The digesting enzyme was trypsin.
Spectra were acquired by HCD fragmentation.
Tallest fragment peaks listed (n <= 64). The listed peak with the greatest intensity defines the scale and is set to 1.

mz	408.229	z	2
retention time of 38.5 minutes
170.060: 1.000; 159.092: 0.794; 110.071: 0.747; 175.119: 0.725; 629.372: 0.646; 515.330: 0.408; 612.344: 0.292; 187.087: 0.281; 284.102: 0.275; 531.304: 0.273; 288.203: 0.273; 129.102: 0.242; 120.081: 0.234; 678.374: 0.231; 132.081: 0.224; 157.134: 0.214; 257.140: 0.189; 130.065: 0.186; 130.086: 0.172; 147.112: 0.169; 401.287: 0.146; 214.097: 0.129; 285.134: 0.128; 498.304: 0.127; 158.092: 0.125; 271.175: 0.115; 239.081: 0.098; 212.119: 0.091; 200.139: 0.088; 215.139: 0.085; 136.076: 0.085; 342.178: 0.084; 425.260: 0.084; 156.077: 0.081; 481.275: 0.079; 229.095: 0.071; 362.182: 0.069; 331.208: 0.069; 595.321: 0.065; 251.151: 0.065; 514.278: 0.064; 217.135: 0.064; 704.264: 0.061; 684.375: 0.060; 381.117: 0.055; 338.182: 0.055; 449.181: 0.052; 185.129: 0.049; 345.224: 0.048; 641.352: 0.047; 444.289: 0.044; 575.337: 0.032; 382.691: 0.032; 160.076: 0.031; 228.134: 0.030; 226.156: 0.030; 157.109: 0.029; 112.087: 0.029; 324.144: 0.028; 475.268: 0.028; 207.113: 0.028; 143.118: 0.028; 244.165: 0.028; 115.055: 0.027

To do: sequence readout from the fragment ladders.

Taking the precursor at m/z 408.229 with its charge of 2+, we get a neutral mass of 814.443 Da.

y series, reading in from the C-terminus, initial value water plus a proton (19.018):
y1 175.119: +156.101 = R
y2 288.203: +113.084 = L/I
y3 401.287: +113.084 = L/I
y4 515.330: +114.043 = N
y5 629.372: +114.042 = N
What remains between the final y ion and the whole peptide (MH+)? 186.08 = W

The peptide assignment is WNNLLR, for which the calculated mass is 814.445 Da. The mass differences alone cannot distinguish L from I.

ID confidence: 99%
Ion assignments:
175.12	y1
288.20	y2
401.29	y3
515.33	y4
629.37	y5
157.11	y1-H2O
158.09	y1-NH3
271.18	y2-NH3
498.30	y4-NH3
612.34	y5-NH3
284.10	b2-NH3
342.18	int NNL
112.09	immonium R-NH3
159.09	immonium W